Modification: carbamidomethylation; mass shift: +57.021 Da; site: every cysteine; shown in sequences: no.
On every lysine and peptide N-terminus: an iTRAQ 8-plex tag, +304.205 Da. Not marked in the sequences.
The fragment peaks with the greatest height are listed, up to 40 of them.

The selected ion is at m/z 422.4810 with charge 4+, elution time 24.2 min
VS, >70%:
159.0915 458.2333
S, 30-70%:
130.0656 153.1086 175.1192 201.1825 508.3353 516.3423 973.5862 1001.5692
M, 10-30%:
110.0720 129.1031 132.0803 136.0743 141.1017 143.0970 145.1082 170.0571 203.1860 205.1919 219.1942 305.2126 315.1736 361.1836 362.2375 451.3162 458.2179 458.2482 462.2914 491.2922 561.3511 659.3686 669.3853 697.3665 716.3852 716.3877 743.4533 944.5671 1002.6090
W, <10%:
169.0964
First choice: WLRPSGPMPADR
Confidence: confident
Close rivals: none close
Chemical formula: C68[13C]7H119N22[15N]O19S
Monoisotopic mass: 1685.8978 Da
Error: -1.7 ppm
Share of listed intensity explained: 41%
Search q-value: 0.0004
From protein: L1 cell adhesion molecule (L1CAM, A0ABI7VRW1)
Residues: 515-526
Species: Felis catus
Fragment assignments:
159.09,Imm-W
458.23,y4
1001.57,b6
175.12,y1
973.59,a6
361.18,y3
491.29,b1
305.21,whole tag
743.45,b3-NH3
944.57,b5

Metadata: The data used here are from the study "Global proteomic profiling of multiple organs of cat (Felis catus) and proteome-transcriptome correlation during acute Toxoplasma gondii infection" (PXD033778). The specimen is from Felis catus. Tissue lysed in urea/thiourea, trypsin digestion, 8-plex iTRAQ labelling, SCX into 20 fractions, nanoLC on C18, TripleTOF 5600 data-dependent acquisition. Sample conditions: time: 7 days post-infection. Enzyme used for proteolysis: trypsin. Note that the instrument was TripleTOF 5600.